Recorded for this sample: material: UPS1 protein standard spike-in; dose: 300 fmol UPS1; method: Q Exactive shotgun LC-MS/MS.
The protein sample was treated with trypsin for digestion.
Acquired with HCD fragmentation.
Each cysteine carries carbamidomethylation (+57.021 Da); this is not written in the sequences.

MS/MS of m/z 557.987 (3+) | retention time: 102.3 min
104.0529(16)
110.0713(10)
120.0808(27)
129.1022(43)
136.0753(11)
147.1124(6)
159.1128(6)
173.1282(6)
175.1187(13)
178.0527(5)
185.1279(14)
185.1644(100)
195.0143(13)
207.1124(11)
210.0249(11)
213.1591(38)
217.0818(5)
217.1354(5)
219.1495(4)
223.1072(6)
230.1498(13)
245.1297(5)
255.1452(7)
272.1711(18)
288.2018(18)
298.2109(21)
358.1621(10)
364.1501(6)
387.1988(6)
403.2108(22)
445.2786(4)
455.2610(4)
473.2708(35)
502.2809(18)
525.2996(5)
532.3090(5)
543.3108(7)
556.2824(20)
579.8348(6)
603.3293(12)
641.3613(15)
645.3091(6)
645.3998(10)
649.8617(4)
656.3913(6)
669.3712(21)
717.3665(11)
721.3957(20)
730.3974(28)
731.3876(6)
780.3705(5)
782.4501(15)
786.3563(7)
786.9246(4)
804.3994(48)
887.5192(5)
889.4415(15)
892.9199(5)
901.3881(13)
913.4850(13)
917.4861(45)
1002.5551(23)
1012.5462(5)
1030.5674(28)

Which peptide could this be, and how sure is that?
VLEATKLLSNTVMPR
Posterior probability: 99%

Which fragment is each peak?
104.05  imm M
175.12  y1
185.16  a2
213.16  b2
230.15  int(TK)
255.15  y2-NH3
272.17  y2
403.21  y3
502.28  y4
579.83  y10^2+
603.33  y5
717.37  y6
721.40  y13-H2O^2+
730.40  y13^2+
804.40  y7
917.49  y8
1030.57  y9

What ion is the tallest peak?
m/z 185.1644 represents a2, namely the first 2 residues (VL), charge 1+, minus CO.

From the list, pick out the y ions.
y1, y2, y3, y4, y5, y6, y7, y8, y9, y10 and y13.

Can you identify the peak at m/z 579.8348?
Peak at m/z 579.8348, assigned y10^2+: the last 10 residues (KLLSNTVMPR), charge 2+.

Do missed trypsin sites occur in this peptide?
1 skipped, after K6.